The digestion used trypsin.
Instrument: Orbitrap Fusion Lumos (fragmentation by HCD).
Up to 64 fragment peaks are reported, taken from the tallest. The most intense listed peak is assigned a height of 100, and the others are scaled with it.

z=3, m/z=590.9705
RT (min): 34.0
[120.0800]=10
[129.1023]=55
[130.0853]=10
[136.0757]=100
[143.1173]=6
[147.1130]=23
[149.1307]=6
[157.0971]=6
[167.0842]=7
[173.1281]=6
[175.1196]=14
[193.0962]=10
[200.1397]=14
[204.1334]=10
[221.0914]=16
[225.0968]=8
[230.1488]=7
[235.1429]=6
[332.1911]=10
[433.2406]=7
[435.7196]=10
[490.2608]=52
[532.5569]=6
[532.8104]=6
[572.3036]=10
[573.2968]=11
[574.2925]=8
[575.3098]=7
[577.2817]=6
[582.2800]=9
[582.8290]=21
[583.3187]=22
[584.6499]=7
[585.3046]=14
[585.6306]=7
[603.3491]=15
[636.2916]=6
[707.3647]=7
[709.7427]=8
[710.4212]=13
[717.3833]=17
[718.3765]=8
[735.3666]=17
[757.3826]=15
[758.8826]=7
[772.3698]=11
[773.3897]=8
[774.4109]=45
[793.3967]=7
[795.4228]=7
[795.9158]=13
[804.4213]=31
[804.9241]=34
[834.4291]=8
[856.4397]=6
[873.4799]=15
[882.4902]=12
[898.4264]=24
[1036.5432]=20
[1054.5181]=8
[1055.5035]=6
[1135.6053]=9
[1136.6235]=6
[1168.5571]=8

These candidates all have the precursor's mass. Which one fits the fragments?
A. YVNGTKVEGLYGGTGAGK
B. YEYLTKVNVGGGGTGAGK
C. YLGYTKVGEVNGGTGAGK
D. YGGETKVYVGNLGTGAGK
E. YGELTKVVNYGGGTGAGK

The answer is D, YGGETKVYVGNLGTGAGK.

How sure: very high
Peak annotations: 129.1023 = y1-H2O; 130.0853 = y1-NH3; 136.0757 = Y immonium; 147.1130 = y1; 157.0971 = VG internal; 193.0962 = a2; 204.1334 = y2; 221.0914 = b2; 230.1488 = TK internal; 332.1911 = y4; 433.2406 = y5; 490.2608 = y6; 585.3046 = parent-NH3^3; 603.3491 = y7; 636.2916 = b6; 717.3833 = y8; 735.3666 = b7; 757.3826 = y9-NH3; 774.4109 = y9; 795.4228 = y17-H2O^2; 795.9158 = y17-NH3^2; 804.4213 = y17^2; 804.9241 = y17^2 isotope; 856.4397 = y10-NH3; 873.4799 = y10; 898.4264 = b8; 1036.5432 = y11; 1054.5181 = b10; 1135.6053 = y12; 1168.5571 = b11